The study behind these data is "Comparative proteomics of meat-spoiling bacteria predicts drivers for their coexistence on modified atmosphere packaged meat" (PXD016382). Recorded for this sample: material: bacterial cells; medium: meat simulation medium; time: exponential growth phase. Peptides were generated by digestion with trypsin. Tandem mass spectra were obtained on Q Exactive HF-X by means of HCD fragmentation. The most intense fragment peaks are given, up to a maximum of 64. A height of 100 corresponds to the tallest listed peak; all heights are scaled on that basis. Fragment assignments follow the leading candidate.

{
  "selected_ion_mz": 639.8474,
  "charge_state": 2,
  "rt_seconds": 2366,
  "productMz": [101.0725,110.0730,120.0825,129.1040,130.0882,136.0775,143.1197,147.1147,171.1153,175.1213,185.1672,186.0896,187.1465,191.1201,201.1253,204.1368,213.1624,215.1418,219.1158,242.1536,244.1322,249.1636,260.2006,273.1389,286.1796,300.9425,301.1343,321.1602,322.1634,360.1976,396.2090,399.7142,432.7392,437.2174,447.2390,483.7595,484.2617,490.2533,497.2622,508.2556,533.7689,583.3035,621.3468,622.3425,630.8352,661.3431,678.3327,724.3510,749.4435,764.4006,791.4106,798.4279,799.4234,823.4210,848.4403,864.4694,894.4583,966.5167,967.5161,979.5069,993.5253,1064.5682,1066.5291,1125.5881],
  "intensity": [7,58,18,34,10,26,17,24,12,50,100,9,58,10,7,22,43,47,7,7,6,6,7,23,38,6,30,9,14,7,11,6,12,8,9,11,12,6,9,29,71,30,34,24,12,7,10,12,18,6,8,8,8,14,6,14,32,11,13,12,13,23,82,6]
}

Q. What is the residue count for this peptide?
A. Residue count: 11.

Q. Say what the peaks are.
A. 120.0825 imm(F), 175.1213 y1, 185.1672 a2, 191.1201 internal AF-CO, 213.1624 b2, 219.1158 internal AF, 244.1322 internal DK, 321.1602 b6-NH3²⁺, 432.7392 y7²⁺, 437.2174 y3, 490.2533 y8²⁺, 508.2556 y4, 533.7689 y9²⁺, 583.3035 y10²⁺, 621.3468 y5, 630.8352 precursor-H2O²⁺, 749.4435 y6, 864.4694 y7, 979.5069 y8, 1066.5291 y9

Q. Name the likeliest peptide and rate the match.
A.
#1 LVSDDKLAFDR | 0.99
Looks chimeric with: TLAVAVYNHYK [z=2] - 147.1147 y1, 215.1418 b2, 286.1796 b3, 447.2390 y3, 724.3510 y5, 823.4210 y6, 894.4583 y7, 993.5253 y8, 1064.5682 y9